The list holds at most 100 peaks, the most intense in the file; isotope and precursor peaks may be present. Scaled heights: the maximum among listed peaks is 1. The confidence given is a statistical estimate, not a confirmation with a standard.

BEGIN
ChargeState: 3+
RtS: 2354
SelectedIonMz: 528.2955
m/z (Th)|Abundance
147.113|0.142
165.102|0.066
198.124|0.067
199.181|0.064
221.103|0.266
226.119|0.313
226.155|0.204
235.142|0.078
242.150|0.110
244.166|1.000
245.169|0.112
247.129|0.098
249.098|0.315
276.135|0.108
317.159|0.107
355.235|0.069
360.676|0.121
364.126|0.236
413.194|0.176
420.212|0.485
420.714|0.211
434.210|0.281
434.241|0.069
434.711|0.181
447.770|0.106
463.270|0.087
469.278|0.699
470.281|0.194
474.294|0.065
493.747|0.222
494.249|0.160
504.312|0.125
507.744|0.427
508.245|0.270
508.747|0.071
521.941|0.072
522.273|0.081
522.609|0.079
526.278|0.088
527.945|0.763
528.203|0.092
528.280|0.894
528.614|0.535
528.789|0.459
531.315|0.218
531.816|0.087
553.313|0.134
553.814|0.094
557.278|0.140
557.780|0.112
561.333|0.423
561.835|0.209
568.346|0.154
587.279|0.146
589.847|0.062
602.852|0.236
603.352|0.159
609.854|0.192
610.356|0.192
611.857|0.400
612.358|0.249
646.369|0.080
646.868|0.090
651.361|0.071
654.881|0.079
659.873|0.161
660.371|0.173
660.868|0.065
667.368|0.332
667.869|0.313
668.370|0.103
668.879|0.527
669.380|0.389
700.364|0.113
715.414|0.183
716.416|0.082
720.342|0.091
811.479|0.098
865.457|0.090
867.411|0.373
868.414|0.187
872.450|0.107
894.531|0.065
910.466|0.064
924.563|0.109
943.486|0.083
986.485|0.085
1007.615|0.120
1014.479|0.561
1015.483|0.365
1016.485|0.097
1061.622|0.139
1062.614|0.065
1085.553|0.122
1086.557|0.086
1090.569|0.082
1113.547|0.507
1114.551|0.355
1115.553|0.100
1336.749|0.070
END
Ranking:
1) FQHILRVLNTNID - near certain
Chemical formula: C71H115N21O20
Calculated monoisotopic mass: 1581.8627 Da
Precursor error: +1.2 ppm
Explained intensity: 19%
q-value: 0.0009
Peptide ends: one end was not made by the enzyme
Peak labels:
- y2+, 247.129
- b2+, 276.135
- b3+, 413.194
- b7++, 447.770
- b8++, 504.312
- b4+, 526.278
- b9++, 561.333
- b9++ iso1, 561.835
- b10-H2O++, 602.852
- b10-H2O++ iso1, 603.352
- b10++, 611.857
- b10++ iso1, 612.358
- b11-H2O++, 659.873
- b11-NH3++, 660.371
- b11-NH3++ iso1, 660.868
- b11++, 668.879
- b11++ iso1, 669.380
- b7+, 894.531
- b8+, 1007.615
- b11+, 1336.749

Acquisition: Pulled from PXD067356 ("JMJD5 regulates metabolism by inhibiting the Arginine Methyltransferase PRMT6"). Organisms in this study: Homo sapiens and Mus musculus. The enzyme used for digestion was trypsin. Measured on Orbitrap Fusion Lumos (HCD).